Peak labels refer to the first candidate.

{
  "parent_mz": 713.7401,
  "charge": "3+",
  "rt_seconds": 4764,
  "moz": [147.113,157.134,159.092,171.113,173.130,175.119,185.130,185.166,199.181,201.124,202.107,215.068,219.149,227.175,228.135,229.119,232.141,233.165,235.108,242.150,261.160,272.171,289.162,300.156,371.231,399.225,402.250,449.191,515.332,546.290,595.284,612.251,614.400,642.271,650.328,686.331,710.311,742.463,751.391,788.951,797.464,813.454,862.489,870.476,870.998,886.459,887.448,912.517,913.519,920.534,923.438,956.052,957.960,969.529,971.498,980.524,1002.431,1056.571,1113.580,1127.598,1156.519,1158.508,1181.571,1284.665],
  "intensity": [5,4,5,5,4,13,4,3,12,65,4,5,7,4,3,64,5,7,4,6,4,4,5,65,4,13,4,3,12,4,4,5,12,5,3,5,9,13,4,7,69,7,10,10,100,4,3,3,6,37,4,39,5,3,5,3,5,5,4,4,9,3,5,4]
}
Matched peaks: 175.119 = y1 +R; 289.162 = y2 +N; 402.250 = y3 +I; 515.332 = y4 +L; 614.400 = y5 +V; 742.463 = y6 +Q; 797.464 = y15++; 870.998 = y16++ +F; 920.534 = y17++ +V; 956.052 = y18++ +A; 229.119 = b2 +DL; 300.156 = b3 +A; 399.225 = b4 +V; 546.290 = b5 +F; 1284.665 = b13; 788.951 = y15-NH3++; 862.489 = y16-NH3++; 201.124 = a2; 371.231 = a4; 157.134 = internal LA-CO; 171.113 = internal AV; 185.130 = internal LA; 199.181 = internal LI-CO; 227.175 = internal LI; 228.135 = internal NI; 242.150 = internal IQ
Peptide matches:
* DLAVFPVRASGGNIQVLINR (99%)
PTMs: none
Molecular formula: C95H159N29O27
Protein: Ferredoxin component (Esi_0059_0038, D8LQ48)

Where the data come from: The sample was obtained from Ectocarpus siliculosus. The sample: strain: Ec32; material: histones from isolated nuclei; extract: acid-extracted histones, SDS-PAGE gel band, protease digest. Digest: trypsin. Instrument: Q Exactive HF-X, HCD.